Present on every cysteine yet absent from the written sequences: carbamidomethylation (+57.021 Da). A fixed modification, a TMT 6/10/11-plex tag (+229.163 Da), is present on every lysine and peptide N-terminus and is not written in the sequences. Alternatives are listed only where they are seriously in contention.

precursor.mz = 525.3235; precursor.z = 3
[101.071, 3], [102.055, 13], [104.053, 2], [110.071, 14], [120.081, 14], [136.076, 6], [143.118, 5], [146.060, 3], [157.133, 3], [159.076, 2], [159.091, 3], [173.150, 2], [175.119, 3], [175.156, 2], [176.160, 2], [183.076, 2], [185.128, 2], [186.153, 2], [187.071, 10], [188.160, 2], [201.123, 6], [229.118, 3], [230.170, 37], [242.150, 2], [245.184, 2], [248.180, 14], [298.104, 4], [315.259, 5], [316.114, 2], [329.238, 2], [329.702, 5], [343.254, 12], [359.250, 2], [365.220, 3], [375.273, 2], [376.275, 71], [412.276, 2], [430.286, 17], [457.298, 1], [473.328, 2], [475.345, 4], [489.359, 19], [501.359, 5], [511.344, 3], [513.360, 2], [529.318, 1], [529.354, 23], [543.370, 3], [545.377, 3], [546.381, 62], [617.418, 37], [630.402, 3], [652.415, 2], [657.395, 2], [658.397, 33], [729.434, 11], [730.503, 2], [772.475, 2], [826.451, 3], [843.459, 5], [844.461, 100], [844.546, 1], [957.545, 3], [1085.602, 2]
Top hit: LSVEADIAGLK (firm, 99%)
Calculated monoisotopic mass: 1572.9493 Da; Precursor mass error: -0.4 ppm; Source protein: Keratin 18b (LOC100696071, I3KTF3); Location: 184-194; Residues whose order the peaks leave open: none
Fragment assignments:
[101.071, 3] [?], [102.055, 13] [imm(E)], [104.053, 2] [?], [110.071, 14] [?], [120.081, 14] [?], [136.076, 6] [?], [143.118, 5] [?], [146.060, 3] [?], [157.133, 3] [int(IA-CO)], [159.076, 2] [int(AD-CO)], [159.091, 3] [?], [173.150, 2] [?], [175.119, 3] [?], [175.156, 2] [?], [176.160, 2] [?], [183.076, 2] [?], [185.128, 2] [int(IA)], [186.153, 2] [?], [187.071, 10] [int(AD)], [188.160, 2] [?], [201.123, 6] [int(VE-CO)], [229.118, 3] [int(VE)], [230.170, 37] [tag ion], [242.150, 2] [int(IAG)], [245.184, 2] [y2 2+], [248.180, 14] [?], [298.104, 4] [int(EAD-H2O)], [315.259, 5] [a1], [316.114, 2] [int(EAD)], [329.238, 2] [?], [329.702, 5] [?], [343.254, 12] [b1], [359.250, 2] [y1-NH3], [365.220, 3] [?], [375.273, 2] [?], [376.275, 71] [y1], [412.276, 2] [b2-H2O], [430.286, 17] [b2], [457.298, 1] [?], [473.328, 2] [?], [475.345, 4] [?], [489.359, 19] [y2], [501.359, 5] [a3], [511.344, 3] [b3-H2O], [513.360, 2] [?], [529.318, 1] [?], [529.354, 23] [b3], [543.370, 3] [?], [545.377, 3] [?], [546.381, 62] [y3], [617.418, 37] [y4], [630.402, 3] [a4], [652.415, 2] [?], [657.395, 2] [?], [658.397, 33] [b4], [729.434, 11] [b5], [730.503, 2] [y5], [772.475, 2] [?], [826.451, 3] [b6-H2O], [843.459, 5] [?], [844.461, 100] [b6], [844.546, 1] [?], [957.545, 3] [b7], [1085.602, 2] [b9]

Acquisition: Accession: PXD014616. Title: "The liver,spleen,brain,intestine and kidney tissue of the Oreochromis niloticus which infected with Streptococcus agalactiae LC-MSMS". Sample source (organism): Oreochromis niloticus niloticus. Experimental condition: fraction: 10. Protein digestion was performed with trypsin. Instrument: Q Exactive (fragmentation by HCD).